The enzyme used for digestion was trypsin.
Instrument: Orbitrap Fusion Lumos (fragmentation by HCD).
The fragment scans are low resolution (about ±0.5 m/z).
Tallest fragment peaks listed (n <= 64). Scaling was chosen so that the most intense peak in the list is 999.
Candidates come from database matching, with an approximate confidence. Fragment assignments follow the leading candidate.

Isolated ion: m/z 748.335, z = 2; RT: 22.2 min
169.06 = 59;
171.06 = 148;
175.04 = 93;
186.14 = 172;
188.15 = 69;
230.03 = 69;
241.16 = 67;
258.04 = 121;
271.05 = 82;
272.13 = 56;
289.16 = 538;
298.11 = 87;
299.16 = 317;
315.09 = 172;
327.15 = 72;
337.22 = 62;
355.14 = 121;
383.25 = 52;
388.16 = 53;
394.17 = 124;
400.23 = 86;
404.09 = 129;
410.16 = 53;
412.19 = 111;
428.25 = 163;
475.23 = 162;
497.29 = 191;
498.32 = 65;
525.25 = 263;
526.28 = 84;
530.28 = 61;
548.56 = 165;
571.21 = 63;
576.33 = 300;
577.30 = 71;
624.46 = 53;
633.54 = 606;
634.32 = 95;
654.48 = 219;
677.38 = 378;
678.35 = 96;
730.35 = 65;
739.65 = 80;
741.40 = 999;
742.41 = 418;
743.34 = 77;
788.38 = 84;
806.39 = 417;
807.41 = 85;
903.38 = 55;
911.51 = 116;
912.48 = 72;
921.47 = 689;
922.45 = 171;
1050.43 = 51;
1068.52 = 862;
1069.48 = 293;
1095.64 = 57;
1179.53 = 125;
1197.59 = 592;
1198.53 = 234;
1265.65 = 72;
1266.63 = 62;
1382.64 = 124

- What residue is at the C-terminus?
  R, arginine.

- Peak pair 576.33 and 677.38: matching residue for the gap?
  The spacing comes out at 101.05. That corresponds to threonine (T), residue mass 101.05.

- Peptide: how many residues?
  Residues: 13.

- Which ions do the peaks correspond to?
  175.04 y1; 289.16 y2; 475.23 y4; 576.33 y5; 677.38 y6; 806.39 y7; 921.47 y8; 1068.52 y9; 1197.59 y10; 1382.64 y12; 171.06 b2; 299.16 b3; 428.25 b4; 788.38 y7-H2O; 1050.43 y9-H2O; 654.48 y11-H2O++; 410.16 b4-H2O; 400.23 a4; 404.09 y3 or y7++; 1179.53 y10-H2O or a11; 739.65 p-H2O++; 577.30 y5 isotope; 678.35 y6 isotope; 807.41 y7 isotope; 922.45 y8 isotope; 1069.48 y9 isotope; 1198.53 y10 isotope

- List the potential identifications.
  LGQEFDETTADNR (confidence 0.99)

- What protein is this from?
  Myelin P2 protein (Pmp2, P24526), residues 67 to 79.